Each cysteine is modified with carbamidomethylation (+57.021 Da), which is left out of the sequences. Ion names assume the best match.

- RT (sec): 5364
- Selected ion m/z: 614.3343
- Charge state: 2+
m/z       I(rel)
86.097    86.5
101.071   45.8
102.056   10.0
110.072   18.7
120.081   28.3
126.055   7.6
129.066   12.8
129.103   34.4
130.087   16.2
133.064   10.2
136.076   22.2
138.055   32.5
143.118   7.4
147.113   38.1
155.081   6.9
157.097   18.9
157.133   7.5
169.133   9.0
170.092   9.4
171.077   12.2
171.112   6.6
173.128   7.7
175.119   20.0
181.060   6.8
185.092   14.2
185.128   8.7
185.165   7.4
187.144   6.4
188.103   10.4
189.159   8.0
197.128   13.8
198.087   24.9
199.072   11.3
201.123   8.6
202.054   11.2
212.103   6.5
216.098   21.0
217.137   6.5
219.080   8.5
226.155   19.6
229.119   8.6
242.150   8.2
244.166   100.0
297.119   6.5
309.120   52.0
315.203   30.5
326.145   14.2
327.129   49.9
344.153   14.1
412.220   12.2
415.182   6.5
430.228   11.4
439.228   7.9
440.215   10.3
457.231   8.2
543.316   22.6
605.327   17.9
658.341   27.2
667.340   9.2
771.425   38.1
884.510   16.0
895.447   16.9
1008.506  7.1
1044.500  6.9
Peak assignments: y1 +K (147.113); y2 +P (244.166); y3 +A (315.203); y4 +D (430.228); y5 +L (543.316); y6 +D (658.341); y7 +L (771.425); y8 +I (884.510); b2 +QS (216.098); b3 +Q (344.153); y1-H2O (129.103); y1-NH3 (130.087); y2-H2O (226.155); y4-H2O (412.220); b2-H2O (198.087); b2-NH3 (199.072); b3-H2O (326.145); b3-NH3 (327.129); b4-H2O (439.228); b4-NH3 (440.215); b6-H2O (667.340); b8-H2O (895.447); a1 (101.071); a2 (188.103); precursor-H2O(2+) (605.327); internal LD-CO (201.123); internal LD (229.119); internal QI (242.150); internal DLDA (415.182); internal LDLD (457.231); immonium L/I (86.097)
Match: QSQILDLDAPK
Assignment confidence: 0.99
Runners-up: none found
Mods: none; Molecular formula: C53H90N14O19; Calculated monoisotopic mass: 1226.6507 Da; Explained intensity: 64%; Backbone bonds with an ion: 9 of 10; Observed mass: 1226.654 Da; Residues the ladder does not order: Q1-S2

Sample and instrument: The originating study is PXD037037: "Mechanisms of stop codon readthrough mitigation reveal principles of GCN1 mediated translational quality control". Organisms in this study: Caenorhabditis elegans and Homo sapiens. The protease used was trypsin. Mass spectrometer: Q Exactive HF. Fragmentation method: HCD.